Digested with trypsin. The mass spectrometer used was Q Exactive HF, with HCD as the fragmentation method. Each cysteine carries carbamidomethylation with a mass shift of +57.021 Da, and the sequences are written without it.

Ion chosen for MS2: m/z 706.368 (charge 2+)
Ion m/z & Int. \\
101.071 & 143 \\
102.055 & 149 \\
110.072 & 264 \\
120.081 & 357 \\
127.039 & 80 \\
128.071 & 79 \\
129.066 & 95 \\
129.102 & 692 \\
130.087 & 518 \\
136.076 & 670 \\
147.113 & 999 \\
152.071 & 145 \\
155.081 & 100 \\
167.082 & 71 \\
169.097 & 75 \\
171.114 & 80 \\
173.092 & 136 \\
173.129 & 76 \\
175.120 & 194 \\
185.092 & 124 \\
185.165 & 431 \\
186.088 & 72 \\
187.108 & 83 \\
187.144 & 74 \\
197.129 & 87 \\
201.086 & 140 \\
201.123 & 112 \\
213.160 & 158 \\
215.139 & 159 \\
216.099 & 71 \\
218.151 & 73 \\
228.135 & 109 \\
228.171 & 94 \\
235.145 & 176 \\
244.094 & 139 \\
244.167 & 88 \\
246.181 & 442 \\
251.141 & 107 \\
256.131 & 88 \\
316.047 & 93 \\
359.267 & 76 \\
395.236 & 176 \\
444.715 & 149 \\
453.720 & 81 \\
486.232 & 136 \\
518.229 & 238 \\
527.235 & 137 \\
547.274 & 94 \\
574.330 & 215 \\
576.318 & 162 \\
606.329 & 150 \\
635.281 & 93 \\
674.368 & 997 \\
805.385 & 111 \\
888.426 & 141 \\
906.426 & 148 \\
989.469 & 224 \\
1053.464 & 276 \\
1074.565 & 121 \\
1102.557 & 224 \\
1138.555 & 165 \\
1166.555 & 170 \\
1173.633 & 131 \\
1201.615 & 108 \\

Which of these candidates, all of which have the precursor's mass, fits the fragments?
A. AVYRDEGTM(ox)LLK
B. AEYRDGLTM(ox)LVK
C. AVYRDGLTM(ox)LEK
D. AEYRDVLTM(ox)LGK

Chosen: B (AEYRDGLTM(ox)LVK).

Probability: 0.99
Peak assignments: 102.055 (imm. E), 129.102 (y1-H2O), 130.087 (y1-NH3), 136.076 (imm. Y), 147.113 (y1), 173.092 (a2), 201.086 (b2), 228.171 (y2-H2O), 246.181 (y2), 359.267 (y3), 444.715 (b8-H2O(2+)), 453.720 (b8(2+)), 518.229 (b9-H2O(2+)), 527.235 (b9(2+)), 574.330 (y10-CH4SO(2+)), 606.329 (y10(2+)), 635.281 (b5), 674.368 (prec-CH4SO(2+)), 805.385 (b7), 888.426 (b8-H2O), 906.426 (b8), 989.469 (b9-CH4SO), 1053.464 (b9), 1102.557 (b10-CH4SO), 1138.555 (a10), 1166.555 (b10), 1201.615 (b11-CH4SO)